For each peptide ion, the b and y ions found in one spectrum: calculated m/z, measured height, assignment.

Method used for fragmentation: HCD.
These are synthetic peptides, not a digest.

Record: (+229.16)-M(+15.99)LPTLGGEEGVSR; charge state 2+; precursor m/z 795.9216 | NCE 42
1) [1101.55 100] y11
2) [418.24 82] y4
3) [175.12 61] y1
4) [377.21 56] b1
5) [547.28 44] y5
6) [903.45 38] y9
7) [790.37 33] y8
8) [1214.64 24] y12
9) [1004.50 16] y10
10) [262.15 15] y2
11) [490.29 15] b2
12) [733.35 11] y7
13) [361.22 6] y3
14) [688.39 6] b4
15) [676.33 5] y6
16) [801.47 3] b5
17) [915.52 3] b7
18) [858.50 2] b6

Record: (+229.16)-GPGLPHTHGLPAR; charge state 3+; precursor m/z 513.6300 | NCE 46
1) [554.35 100] b4
2) [441.27 80] b3
3) [513.31 49] y5
4) [175.12 39] y1
5) [650.37 22] y6
6) [343.21 21] y3
7) [287.19 20] b1
8) [751.42 14] y7
9) [325.69 10] y6²⁺
10) [456.29 6] y4
11) [394.73 4] b6²⁺
12) [542.30 4] b9²⁺
13) [888.48 4] y8
14) [985.53 4] y9
15) [172.11 3] y3²⁺
16) [788.46 3] b6
17) [246.16 2] y2
18) [376.21 2] y7²⁺
19) [384.24 2] b2
20) [445.26 2] b7²⁺
21) [444.74 1] y8²⁺
22) [493.27 1] y9²⁺

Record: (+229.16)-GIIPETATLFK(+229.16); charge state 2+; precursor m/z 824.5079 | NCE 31
1) [513.36 100] b3
2) [1135.66 86] y8
3) [400.28 47] b2
4) [376.28 16] y1
5) [523.34 16] y2
6) [1248.74 13] y9
7) [737.48 9] y4
8) [909.56 9] y6
9) [287.19 8] b1
10) [739.46 8] b5
11) [636.43 7] y3
12) [808.51 7] y5
13) [1125.67 6] b9
14) [911.54 5] b7
15) [1012.59 5] b8
16) [1272.74 5] b10
17) [840.50 4] b6
18) [568.33 3] y8²⁺
19) [624.87 2] y9²⁺
20) [1038.60 2] y7
21) [1361.82 2] y10
22) [610.41 1] b4

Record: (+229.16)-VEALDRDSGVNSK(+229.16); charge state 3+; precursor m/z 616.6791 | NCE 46
1) [529.32 100] b3
2) [458.28 93] b2
3) [577.35 62] y3
4) [757.43 60] b5
5) [329.24 54] b1
6) [376.28 51] y1
7) [463.31 47] y2
8) [642.40 40] b4
9) [935.50 25] y7
10) [820.47 21] y6
11) [546.30 16] y8²⁺
12) [457.27 13] b6²⁺
13) [733.44 13] y5
14) [514.78 11] b7²⁺
15) [586.81 8] b9²⁺
16) [676.42 8] y4
17) [695.88 8] y11²⁺
18) [693.36 6] b11²⁺
19) [760.40 6] y12²⁺
20) [1028.56 4] b7
21) [603.82 3] y9²⁺
22) [736.88 2] b12²⁺

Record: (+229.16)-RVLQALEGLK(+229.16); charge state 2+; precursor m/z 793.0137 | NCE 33
1) [376.28 100] y1
2) [546.38 71] y3
3) [386.27 41] b1
4) [1039.65 32] b7
5) [675.42 20] y4
6) [788.51 18] y5
7) [1209.75 17] b9
8) [859.55 16] y6
9) [1199.76 12] y9
10) [489.36 11] y2
11) [726.48 11] b4
12) [485.34 10] b2
13) [910.60 10] b6
14) [1100.69 10] y8
15) [598.42 8] b3
16) [797.52 8] b5
17) [987.60 8] y7
18) [520.33 6] b7²⁺
19) [1096.67 5] b8
20) [605.38 3] b9²⁺